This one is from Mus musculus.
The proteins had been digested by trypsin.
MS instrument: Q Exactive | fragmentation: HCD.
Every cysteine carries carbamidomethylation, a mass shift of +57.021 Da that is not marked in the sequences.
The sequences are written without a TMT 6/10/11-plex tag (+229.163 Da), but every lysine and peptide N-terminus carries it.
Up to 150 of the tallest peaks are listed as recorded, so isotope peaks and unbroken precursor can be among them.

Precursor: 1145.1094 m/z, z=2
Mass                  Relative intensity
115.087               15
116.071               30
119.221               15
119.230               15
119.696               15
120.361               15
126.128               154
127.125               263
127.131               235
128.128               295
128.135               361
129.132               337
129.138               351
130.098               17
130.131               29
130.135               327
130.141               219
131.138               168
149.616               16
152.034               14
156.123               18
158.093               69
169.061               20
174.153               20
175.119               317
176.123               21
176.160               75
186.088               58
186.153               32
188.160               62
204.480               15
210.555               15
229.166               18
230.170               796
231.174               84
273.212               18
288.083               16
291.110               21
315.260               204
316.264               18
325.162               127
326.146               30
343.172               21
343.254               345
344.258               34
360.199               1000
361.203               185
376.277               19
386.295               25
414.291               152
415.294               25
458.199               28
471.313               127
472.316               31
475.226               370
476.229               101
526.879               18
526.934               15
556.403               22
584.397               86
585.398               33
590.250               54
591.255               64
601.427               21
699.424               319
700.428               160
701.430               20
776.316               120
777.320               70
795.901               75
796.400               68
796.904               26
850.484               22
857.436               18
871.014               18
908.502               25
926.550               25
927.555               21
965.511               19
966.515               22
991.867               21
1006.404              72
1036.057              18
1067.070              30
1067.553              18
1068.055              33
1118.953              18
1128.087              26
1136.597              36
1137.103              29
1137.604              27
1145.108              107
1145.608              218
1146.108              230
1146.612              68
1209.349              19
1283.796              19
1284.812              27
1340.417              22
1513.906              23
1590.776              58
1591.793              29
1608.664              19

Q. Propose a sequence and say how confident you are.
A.
1. LAGLDINKTEGEDDGQR (0.99)

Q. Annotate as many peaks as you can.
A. tag reporter at 126.128, tag reporter at 127.125, tag reporter at 127.131, tag reporter at 128.128, tag reporter at 128.135, tag reporter at 129.132, tag reporter at 129.138, tag reporter at 130.131, tag reporter at 130.135, tag reporter at 130.141, tag reporter at 131.138, y1-NH3 at 158.093, y1 at 175.119, y1 13C at 176.123, int GQ at 186.088, intact tag at 230.170, intact tag 13C at 231.174, int DDG at 288.083, a1 at 315.260, a1 13C at 316.264, y3-NH3 at 343.172, b1 at 343.254, b1 13C at 344.258, y3 at 360.199, y3 13C at 361.203, a2 at 386.295, b2 at 414.291, b2 13C at 415.294, y4-NH3 at 458.199, b3 at 471.313, b3 13C at 472.316, y4 at 475.226, y4 13C at 476.229, a4 at 556.403, b4 at 584.397, b4 13C at 585.398, y5 at 590.250, b5 at 699.424, b5 13C at 700.428, b5 13C2 at 701.430, y7 at 776.316, y7 13C at 777.320, y12²⁺ at 795.901, y12²⁺ 13C at 796.400, y12²⁺ 13C2 at 796.904, b12²⁺ at 850.484, b7 at 926.550, b7 13C at 927.555, b14²⁺ at 965.511, y9 at 1006.404, precursor-NH3²⁺ at 1136.597, precursor-NH3²⁺ 13C at 1137.103, precursor-NH3²⁺ 13C2 at 1137.604, precursor²⁺ at 1145.108, precursor²⁺ 13C at 1145.608, precursor²⁺ 13C2 at 1146.108, precursor²⁺ 13C3 at 1146.612, b8 at 1283.796, b10 at 1513.906

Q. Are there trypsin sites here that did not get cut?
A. 1, after K8.

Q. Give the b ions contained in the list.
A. b1, b2, b3, b4, b5, b7, b8, b10, b12 and b14.

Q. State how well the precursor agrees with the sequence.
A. Expected m/z 1145.1080; deviation +1.2 ppm.

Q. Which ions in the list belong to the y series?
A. y1, y3, y4, y5, y7, y9 and y12.